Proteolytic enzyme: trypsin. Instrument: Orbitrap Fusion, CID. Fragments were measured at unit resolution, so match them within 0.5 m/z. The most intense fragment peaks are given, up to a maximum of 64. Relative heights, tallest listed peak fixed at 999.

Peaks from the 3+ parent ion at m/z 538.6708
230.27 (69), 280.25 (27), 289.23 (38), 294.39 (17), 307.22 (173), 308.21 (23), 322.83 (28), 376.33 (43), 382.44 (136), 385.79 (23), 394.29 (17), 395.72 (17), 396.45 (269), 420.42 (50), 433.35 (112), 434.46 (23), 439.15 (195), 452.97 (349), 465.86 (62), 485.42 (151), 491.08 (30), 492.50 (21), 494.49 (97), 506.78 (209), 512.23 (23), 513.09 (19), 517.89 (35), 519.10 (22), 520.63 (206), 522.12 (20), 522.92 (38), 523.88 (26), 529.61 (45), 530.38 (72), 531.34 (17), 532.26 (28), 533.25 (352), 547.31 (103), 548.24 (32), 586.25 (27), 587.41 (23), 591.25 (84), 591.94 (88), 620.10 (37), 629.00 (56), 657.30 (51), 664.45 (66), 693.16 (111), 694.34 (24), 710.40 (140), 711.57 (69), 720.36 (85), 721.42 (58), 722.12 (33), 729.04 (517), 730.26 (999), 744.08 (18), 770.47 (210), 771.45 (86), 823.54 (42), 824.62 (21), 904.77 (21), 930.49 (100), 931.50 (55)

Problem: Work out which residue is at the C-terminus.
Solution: Lysine, written K.

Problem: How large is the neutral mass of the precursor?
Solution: Using (m/z − 1.00728) × 3, the mass is 1612.991 Da.

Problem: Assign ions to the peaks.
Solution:
mz,ion
376.33,y1
396.45,b3^2
433.35,y2
434.46,y2 iso1
452.97,b4^2
547.31,y3
548.24,y3 iso1
591.25,b6^2
620.10,b7^2
710.40,y4
711.57,y4 iso1
823.54,y5
824.62,y5 iso1
904.77,b4

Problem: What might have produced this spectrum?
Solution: (+229.16)-K(+229.16)GFLYNGK(+229.16)
Confidence in the match: confident, 99%

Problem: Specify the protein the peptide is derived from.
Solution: 66 kDa stress protein (PAPYR_7078, A0ABQ8UDW7), residues 213 to 220.